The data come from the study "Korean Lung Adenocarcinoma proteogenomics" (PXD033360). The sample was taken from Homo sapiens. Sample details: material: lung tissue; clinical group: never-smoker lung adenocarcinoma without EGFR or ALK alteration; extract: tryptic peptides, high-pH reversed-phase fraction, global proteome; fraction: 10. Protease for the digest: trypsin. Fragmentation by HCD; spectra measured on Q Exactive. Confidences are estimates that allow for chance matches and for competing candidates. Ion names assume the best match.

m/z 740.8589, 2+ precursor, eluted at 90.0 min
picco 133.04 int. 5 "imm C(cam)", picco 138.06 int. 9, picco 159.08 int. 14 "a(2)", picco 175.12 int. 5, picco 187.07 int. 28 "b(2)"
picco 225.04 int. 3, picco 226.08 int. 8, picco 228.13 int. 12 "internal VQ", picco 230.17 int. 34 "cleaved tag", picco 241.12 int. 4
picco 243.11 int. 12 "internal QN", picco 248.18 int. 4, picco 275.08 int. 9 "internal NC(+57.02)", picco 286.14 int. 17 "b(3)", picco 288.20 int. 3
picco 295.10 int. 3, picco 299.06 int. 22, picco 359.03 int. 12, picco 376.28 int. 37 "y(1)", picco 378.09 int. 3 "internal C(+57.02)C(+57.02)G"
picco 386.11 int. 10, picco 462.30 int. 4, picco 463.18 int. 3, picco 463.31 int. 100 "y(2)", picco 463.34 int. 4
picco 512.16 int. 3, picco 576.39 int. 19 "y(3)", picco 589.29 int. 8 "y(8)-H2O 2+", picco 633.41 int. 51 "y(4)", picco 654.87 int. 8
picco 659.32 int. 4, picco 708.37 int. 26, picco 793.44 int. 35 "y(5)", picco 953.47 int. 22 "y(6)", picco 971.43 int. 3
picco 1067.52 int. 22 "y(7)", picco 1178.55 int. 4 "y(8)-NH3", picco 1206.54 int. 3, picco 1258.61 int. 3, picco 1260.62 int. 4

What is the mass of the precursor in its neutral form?
Multiplying (m/z − 1.00728) by 2 gives a neutral mass of 1479.703 Da.

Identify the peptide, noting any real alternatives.
DAVQNC(+57.02)C(+57.02)GISK(+229.16)
Reliability: 99%

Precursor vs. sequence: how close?
By calculation the m/z is 740.8579, which means an error of +1.3 ppm.

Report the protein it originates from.
Cartilage intermediate layer protein 1 (CILP, O75339), residues 449 to 459.

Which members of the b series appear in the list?
b2 and b3.